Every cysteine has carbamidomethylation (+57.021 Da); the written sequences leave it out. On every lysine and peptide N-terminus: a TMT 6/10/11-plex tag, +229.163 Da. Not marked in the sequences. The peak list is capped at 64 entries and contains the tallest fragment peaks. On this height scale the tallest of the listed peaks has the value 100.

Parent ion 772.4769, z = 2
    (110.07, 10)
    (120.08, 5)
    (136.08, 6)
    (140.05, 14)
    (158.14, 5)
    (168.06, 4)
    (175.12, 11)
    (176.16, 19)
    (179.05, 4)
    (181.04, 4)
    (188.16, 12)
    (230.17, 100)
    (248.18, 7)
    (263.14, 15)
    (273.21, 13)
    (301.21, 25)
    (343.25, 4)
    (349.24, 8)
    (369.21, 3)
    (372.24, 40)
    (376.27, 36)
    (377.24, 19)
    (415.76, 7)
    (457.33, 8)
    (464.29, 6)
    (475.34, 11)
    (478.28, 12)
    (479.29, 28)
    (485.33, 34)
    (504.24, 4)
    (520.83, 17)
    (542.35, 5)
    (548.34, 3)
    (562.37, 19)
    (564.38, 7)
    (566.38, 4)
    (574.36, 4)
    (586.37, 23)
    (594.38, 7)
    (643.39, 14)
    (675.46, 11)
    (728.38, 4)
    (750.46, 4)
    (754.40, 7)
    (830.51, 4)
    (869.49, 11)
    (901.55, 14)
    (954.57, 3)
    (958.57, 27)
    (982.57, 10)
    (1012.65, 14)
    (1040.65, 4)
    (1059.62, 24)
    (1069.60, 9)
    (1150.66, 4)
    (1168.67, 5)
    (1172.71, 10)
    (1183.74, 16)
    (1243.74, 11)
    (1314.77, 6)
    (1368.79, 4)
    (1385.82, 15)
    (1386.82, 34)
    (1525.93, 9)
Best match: AALTGPELSVK (99%)
Formula: C64[13C]8H124N14[15N]2O20; Calculated monoisotopic mass: 1542.9387 Da; Cleavages seen: 9 of 10; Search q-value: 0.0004; Protein match: SMC hinge domain-containing protein (NEMVEDRAFT_v1g170847, A7SI31); Location: 906-916; Taxon: Nematostella vectensis; Precursor neutral mass: 1542.939 Da; Residues the ladder does not order: P6-E7
Fragment ions:
230.17	cleaved tag
273.21	a1
301.21	b1
369.21	internal LTGP
372.24	b2
376.27	y1
457.33	a3
475.34	y2
485.33	b3
562.37	y3
586.37	b4
643.39	b5
675.46	y4
869.49	b7
901.55	y6
958.57	y7
982.57	b8
1059.62	y8
1069.60	b9
1150.66	b10-18
1168.67	b10
1172.71	y9
1243.74	y10

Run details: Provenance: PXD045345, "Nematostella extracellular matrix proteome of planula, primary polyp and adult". Origin (species): Nematostella vectensis. Sample conditions: material: decellularized mesoglea (extracellular matrix). Proteolysis: trypsin. Spectra from Q Exactive.